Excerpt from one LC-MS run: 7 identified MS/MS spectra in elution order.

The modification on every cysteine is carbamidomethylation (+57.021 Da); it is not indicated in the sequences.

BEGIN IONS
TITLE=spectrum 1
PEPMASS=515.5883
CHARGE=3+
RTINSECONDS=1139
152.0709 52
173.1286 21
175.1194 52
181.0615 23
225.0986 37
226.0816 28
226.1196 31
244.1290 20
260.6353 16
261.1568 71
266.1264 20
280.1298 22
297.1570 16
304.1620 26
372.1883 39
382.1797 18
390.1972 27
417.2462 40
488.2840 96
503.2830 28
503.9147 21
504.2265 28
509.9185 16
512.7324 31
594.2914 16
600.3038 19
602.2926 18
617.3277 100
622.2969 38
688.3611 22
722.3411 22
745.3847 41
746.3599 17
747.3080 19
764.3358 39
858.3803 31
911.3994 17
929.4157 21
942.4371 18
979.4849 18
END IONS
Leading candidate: QNVSHTNFNIENK (near certain, 99%)
Chemical formula: C65H101N21O23 | Intensity explained: 41% | Order not shown by the fragments: Q1-V3, S4-H5, T6-F8, N12-K13
Peak labels: 225.0986 (b2-18), 226.0816 (b2-17), 244.1290 (y2-17), 261.1568 (y2), 372.1883 (y3-18), 382.1797 (b7-18^2+), 390.1972 (y3), 503.2830 (y4), 512.7324 (b9-18^2+), 600.3038 (y5-17), 602.2926 (y10^2+), 617.3277 (y5), 764.3358 (b7-17), 911.3994 (b8-17), 979.4849 (y8)

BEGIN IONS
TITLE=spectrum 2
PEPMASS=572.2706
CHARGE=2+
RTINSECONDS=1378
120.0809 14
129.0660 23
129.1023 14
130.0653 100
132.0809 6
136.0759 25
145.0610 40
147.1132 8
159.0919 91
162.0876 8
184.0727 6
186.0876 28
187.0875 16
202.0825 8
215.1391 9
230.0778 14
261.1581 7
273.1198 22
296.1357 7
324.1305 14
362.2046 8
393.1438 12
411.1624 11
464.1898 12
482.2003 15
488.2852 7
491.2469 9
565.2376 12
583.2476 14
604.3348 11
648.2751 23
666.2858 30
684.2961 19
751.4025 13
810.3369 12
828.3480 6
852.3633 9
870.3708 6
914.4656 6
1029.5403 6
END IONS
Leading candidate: NDYFIETNK (near certain, 99%)
Chemical formula: C51H74N12O18 | Intensity explained: 21% | Order not shown by the fragments: N1-D2
Peak labels: 120.0809 (F immonium), 129.1023 (y1-18), 136.0759 (Y immonium), 147.1132 (y1), 202.0825 (a2), 230.0778 (b2), 261.1581 (y2), 362.2046 (y3), 393.1438 (b3), 491.2469 (y4), 604.3348 (y5), 751.4025 (y6), 914.4656 (y7)

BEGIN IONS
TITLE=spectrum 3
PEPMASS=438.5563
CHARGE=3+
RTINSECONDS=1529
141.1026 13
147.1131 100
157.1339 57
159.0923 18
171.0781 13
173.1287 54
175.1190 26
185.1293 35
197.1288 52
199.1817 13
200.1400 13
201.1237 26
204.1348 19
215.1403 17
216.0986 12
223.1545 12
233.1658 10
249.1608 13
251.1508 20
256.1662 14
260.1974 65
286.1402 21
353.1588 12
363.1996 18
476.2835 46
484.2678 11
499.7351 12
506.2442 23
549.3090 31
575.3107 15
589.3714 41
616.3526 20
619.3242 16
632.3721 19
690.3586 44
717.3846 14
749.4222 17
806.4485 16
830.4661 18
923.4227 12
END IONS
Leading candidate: MNTHLNLDDIK (near certain, 99%)
Chemical formula: C55H92N16O19S | Intensity explained: 22% | Order not shown by the fragments: M1-T3, N6-D9
Peak labels: 147.1131 (y1), 260.1974 (y2), 353.1588 (internal NTH), 484.2678 (y8^2+), 717.3846 (y6), 830.4661 (y7)

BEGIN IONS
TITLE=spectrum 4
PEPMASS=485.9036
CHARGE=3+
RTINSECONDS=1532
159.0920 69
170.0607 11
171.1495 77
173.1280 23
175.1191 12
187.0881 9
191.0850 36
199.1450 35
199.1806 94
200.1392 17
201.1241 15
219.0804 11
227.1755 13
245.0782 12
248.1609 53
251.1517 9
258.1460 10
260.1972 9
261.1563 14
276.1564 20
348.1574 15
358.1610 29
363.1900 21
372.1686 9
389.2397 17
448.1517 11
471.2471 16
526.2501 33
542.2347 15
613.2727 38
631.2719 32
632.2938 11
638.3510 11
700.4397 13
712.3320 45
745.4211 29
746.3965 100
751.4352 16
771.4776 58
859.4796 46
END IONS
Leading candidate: SFHSTAIWYDTK (near certain, 99%)
Chemical formula: C68H94N16O20 | Intensity explained: 30% | Order not shown by the fragments: S1-H3, S4-A6, T11-K12
Peak labels: 159.0920 (W immonium), 248.1609 (y2), 348.1574 (y5-17^2+), 363.1900 (y3), 372.1686 (b3), 526.2501 (y4), 542.2347 (b5-18), 613.2727 (b6-18), 631.2719 (b6), 712.3320 (y5)

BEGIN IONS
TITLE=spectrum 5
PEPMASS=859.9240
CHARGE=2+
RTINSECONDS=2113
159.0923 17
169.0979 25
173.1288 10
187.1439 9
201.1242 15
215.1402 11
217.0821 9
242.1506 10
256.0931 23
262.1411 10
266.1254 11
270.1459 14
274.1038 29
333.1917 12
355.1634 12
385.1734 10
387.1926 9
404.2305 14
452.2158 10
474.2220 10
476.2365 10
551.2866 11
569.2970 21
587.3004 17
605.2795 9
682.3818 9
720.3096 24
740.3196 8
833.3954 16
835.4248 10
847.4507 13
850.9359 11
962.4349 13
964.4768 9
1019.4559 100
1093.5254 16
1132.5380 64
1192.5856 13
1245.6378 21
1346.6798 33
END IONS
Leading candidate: GDTVTLIGEIDEDVDK (near certain, 99%)
Chemical formula: C72H119N17O31 | Intensity explained: 68% | Order not shown by the fragments: G1-T3, D13-V14, D15-K16
Peak labels: 173.1288 (internal TV-28), 187.1439 (internal TL-28), 201.1242 (internal TV), 215.1402 (internal TL), 217.0821 (internal DT), 256.0931 (b3-18), 262.1411 (y2), 274.1038 (b3), 355.1634 (b4-18), 474.2220 (b5), 476.2365 (y4), 569.2970 (b6-18), 587.3004 (b6), 605.2795 (y5), 682.3818 (b7-18), 720.3096 (y6), 833.3954 (y7), 962.4349 (y8), 1019.4559 (y9), 1132.5380 (y10), 1245.6378 (y11), 1346.6798 (y12)

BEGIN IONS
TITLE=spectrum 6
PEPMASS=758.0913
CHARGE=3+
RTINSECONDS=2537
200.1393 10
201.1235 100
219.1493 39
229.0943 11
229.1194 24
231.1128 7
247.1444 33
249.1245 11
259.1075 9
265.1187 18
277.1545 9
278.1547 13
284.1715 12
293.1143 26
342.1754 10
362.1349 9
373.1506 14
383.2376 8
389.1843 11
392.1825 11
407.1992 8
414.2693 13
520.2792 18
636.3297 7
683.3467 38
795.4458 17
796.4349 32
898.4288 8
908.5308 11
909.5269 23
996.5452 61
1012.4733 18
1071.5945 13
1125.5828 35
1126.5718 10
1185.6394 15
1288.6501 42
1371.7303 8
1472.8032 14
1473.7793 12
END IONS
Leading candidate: VFVNNLLTSVNYINNAIVHK (very likely, 90%)
Chemical formula: C104H166N28O29 | Intensity explained: 21% | Order not shown by the fragments: V1-F2, V3-T8, S9-V10, N14-I17, H19-K20
Peak labels: 219.1493 (a2), 247.1444 (b2), 284.1715 (y2), 342.1754 (internal NNL), 383.2376 (y3), 795.4458 (y7), 908.5308 (y8), 1071.5945 (y9), 1185.6394 (y10), 1371.7303 (y12)
Probably mixed in: DIYESLLYLEMK, 2+, precursor 758.89. Ions: 229.1194 (b2), 278.1547 (y2), 392.1825 (b3), 520.2792 (y4), 683.3467 (y5), 996.5452 (y8), 1125.5828 (y9), 1288.6501 (y10)

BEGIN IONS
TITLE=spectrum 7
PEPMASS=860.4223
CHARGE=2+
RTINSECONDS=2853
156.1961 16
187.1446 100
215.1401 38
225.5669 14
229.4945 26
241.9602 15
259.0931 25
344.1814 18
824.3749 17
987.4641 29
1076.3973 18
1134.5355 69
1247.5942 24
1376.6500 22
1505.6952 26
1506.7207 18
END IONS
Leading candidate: TIEEIFYEFMLER (very likely, 90%)
Chemical formula: C80H118N16O24S | Intensity explained: 74% | Order not shown by the fragments: T1-I2, Y7-R13
Peak labels: 187.1446 (a2), 215.1401 (b2), 259.0931 (internal EE), 344.1814 (b3), 987.4641 (y7), 1134.5355 (y8), 1247.5942 (y9), 1376.6500 (y10), 1505.6952 (y11)

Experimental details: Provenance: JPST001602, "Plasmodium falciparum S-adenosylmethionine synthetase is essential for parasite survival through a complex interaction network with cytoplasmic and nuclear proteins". Conditions of this sample: organism: Plasmodium falciparum; strain: NF54; extract: streptavidin pull-down of biotinylated proteins; method: nanoLC-MS/MS Orbitrap Exploris 480 DDA positive mode. Enzyme used for proteolysis: trypsin. Fragmentation | HCD.